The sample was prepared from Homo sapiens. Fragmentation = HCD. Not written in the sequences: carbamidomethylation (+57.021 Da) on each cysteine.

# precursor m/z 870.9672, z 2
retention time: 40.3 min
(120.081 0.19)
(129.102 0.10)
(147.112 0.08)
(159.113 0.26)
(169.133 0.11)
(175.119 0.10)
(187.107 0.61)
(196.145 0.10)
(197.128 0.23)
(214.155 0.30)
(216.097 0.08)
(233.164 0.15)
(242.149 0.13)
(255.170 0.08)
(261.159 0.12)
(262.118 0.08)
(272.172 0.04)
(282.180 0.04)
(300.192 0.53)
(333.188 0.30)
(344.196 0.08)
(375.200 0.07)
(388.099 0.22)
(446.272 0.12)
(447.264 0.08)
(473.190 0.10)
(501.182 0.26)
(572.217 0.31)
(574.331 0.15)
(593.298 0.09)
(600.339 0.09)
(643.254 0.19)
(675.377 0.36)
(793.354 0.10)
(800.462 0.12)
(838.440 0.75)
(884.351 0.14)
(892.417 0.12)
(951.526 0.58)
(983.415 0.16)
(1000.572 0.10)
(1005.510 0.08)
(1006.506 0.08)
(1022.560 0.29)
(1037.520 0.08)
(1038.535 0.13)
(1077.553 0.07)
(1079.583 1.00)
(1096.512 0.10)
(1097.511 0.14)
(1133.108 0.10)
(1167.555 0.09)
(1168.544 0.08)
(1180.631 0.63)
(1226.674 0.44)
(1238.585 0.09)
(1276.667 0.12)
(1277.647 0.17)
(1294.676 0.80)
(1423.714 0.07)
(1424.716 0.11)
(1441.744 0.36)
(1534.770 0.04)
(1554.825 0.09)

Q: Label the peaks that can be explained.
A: y1 at 175.119, y3 at 333.188, y4 at 446.272, y5 at 574.331, y6 at 675.377, y7 at 838.440, y8 at 951.526, y9 at 1022.560, y10 at 1079.583, y11 at 1180.631, y12 at 1294.676, y13 at 1441.744, y14 at 1554.825, b2 at 187.107, b3 at 300.192, b4 at 447.264, y12-H2O at 1276.667, y13-NH3 at 1424.716, b3-H2O at 282.180, b12-H2O at 1277.647, a2 at 159.113, int QI-CO at 214.155, int NT at 216.097, int LF-CO at 233.164, int QI at 242.149, int LF at 261.159, int FN at 262.118, int LFN at 375.200, immonium F at 120.081

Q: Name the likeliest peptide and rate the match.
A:
1) SVLFNTGALYTQIGTR (99%)

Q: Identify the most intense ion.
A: m/z 1079.583 is identified as y10, representing the last 10 residues (GALYTQIGTR), charge 1+.